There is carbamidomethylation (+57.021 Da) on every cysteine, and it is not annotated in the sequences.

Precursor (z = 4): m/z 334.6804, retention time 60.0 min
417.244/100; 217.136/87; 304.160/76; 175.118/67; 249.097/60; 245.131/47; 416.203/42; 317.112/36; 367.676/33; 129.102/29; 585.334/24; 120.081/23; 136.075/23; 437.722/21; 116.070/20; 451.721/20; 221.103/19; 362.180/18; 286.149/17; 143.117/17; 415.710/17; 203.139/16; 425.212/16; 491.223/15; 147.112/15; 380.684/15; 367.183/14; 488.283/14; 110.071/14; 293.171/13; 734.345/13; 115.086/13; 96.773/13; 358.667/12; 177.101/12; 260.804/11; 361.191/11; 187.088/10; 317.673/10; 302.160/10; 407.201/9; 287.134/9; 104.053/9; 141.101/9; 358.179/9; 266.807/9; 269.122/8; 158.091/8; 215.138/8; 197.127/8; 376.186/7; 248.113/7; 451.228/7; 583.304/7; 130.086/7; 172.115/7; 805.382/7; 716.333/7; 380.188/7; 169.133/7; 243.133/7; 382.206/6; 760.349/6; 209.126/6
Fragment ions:
y(1): 175.118
y(2): 304.160
y(3): 417.244
y(3)²⁺: 209.126
y(4): 488.283
y(5): 585.334
y(5)²⁺: 293.171
b(6)²⁺: 376.186
y(1)-NH3: 158.091
y(2)-H2O: 286.149
y(2)-NH3: 287.134
b(2)-H2O: 248.113
b(2)-NH3: 249.097
b(3)-NH3: 362.180
b(4)-NH3: 491.223
b(6)-NH3: 734.345
b(6)-H2O²⁺: 367.183
b(6)-NH3²⁺: 367.676
b(7)-H2O²⁺: 415.710
b(7)-NH3²⁺: 416.203
b(8)-H2O²⁺: 451.228
b(8)-NH3²⁺: 451.721
internal IE-CO: 215.138
internal IE: 243.133
imm H: 110.071
Top candidate: QHIEKDPALER (prob. 99%)
Modifications: none
Monoisotopic mass: 1334.6943 Da
Intensity explained: 50%
Neutral mass: 1334.692 Da

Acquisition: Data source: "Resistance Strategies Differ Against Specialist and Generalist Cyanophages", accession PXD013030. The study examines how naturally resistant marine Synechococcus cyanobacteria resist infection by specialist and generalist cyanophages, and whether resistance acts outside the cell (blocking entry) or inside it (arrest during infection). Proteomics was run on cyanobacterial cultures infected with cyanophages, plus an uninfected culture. Conditions of this sample: organism: Synechococcus; treatment: cyanophage infection. enzyme=trypsin. Setup: Q Exactive, HCD.